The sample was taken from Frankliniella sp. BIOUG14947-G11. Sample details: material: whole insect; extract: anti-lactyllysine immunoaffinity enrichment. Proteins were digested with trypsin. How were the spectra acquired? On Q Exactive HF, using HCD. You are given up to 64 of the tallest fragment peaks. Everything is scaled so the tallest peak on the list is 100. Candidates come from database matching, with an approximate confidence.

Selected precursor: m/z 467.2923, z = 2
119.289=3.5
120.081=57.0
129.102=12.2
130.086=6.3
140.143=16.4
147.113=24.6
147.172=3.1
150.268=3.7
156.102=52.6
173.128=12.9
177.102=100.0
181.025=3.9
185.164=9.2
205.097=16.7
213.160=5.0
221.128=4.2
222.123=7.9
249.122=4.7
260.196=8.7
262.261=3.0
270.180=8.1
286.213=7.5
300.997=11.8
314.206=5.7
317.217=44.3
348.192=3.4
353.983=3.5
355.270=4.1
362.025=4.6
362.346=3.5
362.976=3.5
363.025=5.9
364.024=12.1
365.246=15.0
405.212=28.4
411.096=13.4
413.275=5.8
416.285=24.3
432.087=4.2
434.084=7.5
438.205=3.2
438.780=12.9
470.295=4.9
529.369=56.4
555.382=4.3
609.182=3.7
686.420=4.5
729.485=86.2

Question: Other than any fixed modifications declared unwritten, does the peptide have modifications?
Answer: Yes, the peptide has lactylation on K3.

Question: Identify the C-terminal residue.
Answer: Lysine, i.e. K.

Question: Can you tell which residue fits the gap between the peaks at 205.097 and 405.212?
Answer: The residue matching the gap of 200.115 is lysine (K) with lactylation, residue mass 200.116.

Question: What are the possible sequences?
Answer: {"GFK[Lactyl]LVGLK": "probable, 90%"}

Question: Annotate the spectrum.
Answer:
147.113 y1
260.196 y2
317.217 y3
416.285 y4
529.369 y5
729.485 y6
365.246 y6²⁺
438.780 y7²⁺
205.097 b2
405.212 b3
129.102 y1-H2O
130.086 y1-NH3
177.102 a2
185.164 int. LV-CO
213.160 int. LV
270.180 int. LVG
286.213 int. K[Lactyl]L-CO
314.206 int. K[Lactyl]L
348.192 int. FK[Lactyl]
413.275 int. K[Lactyl]LV
470.295 int. K[Lactyl]LVG
120.081 imm F

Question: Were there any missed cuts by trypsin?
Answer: Count: 0.

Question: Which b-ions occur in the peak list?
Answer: b2 and b3.

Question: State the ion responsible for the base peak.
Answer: m/z 177.102 represents a2, namely the first 2 residues (GF), charge 1+, minus CO.